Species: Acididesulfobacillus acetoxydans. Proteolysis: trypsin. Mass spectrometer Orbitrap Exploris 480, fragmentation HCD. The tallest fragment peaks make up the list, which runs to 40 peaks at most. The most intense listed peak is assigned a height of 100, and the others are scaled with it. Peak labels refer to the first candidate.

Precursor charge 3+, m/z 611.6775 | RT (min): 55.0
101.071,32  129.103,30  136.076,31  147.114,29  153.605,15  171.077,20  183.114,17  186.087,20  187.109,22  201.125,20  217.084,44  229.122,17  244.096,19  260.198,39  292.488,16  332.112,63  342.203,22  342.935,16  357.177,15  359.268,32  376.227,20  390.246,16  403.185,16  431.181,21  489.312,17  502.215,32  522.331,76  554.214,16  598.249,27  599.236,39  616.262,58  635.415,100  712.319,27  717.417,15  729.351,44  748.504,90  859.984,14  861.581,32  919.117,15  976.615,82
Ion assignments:
m/z 147.114: y1 +K
m/z 260.198: y2 +L
m/z 359.268: y3 +V
m/z 522.331: y4 +Y
m/z 635.415: y5 +I
m/z 748.504: y6 +L
m/z 861.581: y7 +L
m/z 976.615: y8 +D
m/z 217.084: b2 +TD
m/z 332.112: b3 +D
m/z 431.181: b4 +V
m/z 502.215: b5 +A
m/z 616.262: b6 +N
m/z 729.351: b7 +L
m/z 129.103: y1-H2O
m/z 598.249: b6-H2O
m/z 599.236: b6-NH3
m/z 712.319: b7-NH3
m/z 403.185: a4
m/z 186.087: AN internal
m/z 201.125: DL-CO internal
m/z 229.122: DL internal
m/z 244.096: QD internal
m/z 342.203: DLL internal
m/z 357.177: LQD internal
m/z 376.227: IYV internal
m/z 489.312: LIYV internal
m/z 101.071: imm. Q
m/z 136.076: imm. Y
Peptide matches:
* TDDVANLQDLLIYVLK, probability 99%
Modifications: none
Error: +9.6 ppm
Share of listed intensity explained: 86%
Species: Acididesulfobacillus acetoxydans
Precursor neutral mass: 1832.011 Da
Stretches of unproven order: T1-D2